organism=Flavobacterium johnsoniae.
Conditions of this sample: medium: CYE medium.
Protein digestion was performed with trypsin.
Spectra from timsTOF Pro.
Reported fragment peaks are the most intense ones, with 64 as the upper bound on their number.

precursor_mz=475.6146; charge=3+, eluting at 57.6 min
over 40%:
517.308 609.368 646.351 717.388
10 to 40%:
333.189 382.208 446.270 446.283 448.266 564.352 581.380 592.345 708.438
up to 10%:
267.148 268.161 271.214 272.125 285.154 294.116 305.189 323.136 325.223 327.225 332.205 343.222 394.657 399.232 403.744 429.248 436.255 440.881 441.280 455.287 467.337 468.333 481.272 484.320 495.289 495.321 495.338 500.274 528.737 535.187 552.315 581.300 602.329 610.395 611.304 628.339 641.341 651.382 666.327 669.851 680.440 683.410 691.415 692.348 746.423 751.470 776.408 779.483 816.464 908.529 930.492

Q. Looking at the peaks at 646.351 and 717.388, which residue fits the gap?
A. With a residue mass of 71.037, alanine (A) matches the gap of 71.037.

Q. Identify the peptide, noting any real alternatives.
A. KVPVANVAEALTGR (99%)

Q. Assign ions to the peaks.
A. internal AEA = 272.125; internal VAN = 285.154; b6++ = 305.189; b3+ = 325.223; y3+ = 333.189; internal PVAN = 382.208; y4-NH3+ = 429.248; y4+ = 446.270; a5+ = 467.337; b10-H2O++ = 481.272; b5+ = 495.321; y5-NH3+ = 500.274; y5+ = 517.308; internal PVANVA = 552.315; a6+ = 581.380; b6-NH3+ = 592.345; b6+ = 609.368; y6-H2O+ = 628.339; y6+ = 646.351; a7+ = 680.440; b7-NH3+ = 691.415; b7+ = 708.438; y7+ = 717.388; b8+ = 779.483; y8+ = 816.464; b9+ = 908.529; y9+ = 930.492

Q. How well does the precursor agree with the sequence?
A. Taking 475.6122 as the calculated m/z, the error equals +5.1 ppm.

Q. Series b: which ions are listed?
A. b3, b5, b6, b7, b8 and b9.

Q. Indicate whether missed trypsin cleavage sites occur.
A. 1 missed: after K1.

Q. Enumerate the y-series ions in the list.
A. y3, y4, y5, y6, y7, y8 and y9.